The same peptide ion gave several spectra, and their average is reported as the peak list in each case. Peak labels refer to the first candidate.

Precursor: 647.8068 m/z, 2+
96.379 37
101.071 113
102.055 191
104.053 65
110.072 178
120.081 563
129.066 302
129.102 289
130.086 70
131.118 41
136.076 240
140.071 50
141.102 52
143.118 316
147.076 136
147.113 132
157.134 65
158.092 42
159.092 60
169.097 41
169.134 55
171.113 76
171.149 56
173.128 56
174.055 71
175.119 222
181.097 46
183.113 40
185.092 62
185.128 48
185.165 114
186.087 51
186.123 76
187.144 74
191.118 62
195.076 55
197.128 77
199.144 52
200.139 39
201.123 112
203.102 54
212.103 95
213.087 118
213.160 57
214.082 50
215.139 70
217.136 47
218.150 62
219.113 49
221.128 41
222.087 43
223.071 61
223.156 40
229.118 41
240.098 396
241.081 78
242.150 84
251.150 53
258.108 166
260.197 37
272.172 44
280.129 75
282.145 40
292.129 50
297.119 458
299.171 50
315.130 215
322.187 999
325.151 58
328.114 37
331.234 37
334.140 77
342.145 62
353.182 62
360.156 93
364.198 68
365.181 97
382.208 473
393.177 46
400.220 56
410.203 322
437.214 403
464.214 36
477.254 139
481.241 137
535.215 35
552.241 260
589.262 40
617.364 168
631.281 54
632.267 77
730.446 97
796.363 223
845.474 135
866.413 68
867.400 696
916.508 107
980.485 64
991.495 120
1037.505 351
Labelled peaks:
- 101.071: imm Q
- 102.055: a(1)
- 120.081: imm F
- 143.118: internal GI-CO
- 157.134: internal IA-CO
- 158.092: y(1)-NH3
- 171.113: internal GI
- 175.119: y(1)
- 185.092: internal PN(deam)-CO
- 185.128: internal IA
- 186.087: internal QG
- 191.118: internal AF-CO
- 213.087: internal PN(deam)
- 219.113: internal AF
- 240.098: b(2)-H2O
- 241.081: b(2)-NH3
- 242.150: internal GIA
- 258.108: b(2)
- 297.119: b(3)-H2O
- 299.171: internal QGI
- 315.130: b(3)
- 322.187: y(2)
- 325.151: y(5)²⁺
- 328.114: internal PN(deam)D
- 360.156: internal FPN(deam)
- 410.203: b(4)-H2O
- 437.214: y(3)
- 481.241: b(5)-H2O
- 535.215: y(4)-NH3
- 552.241: y(4)
- 631.281: y(5)-H2O
- 632.267: y(5)-NH3
- 796.363: y(6)
- 867.400: y(7)
- 980.485: y(8)
- 1037.505: y(9)
Peptide call: EQGIAFPN(deam)DFR - confident, 99%
PTMs: deamidation on N8 | Calculated mass: 1293.5990 Da | Explained intensity: 57% | From protein: Lysine--tRNA ligase (lysS, P0A8N3) | Location: 31-41 | Protein's organism: Escherichia coli | Stretches of unproven order: E1-Q2

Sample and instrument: Sample: Escherichia coli. The spectra were recorded with HCD fragmentation.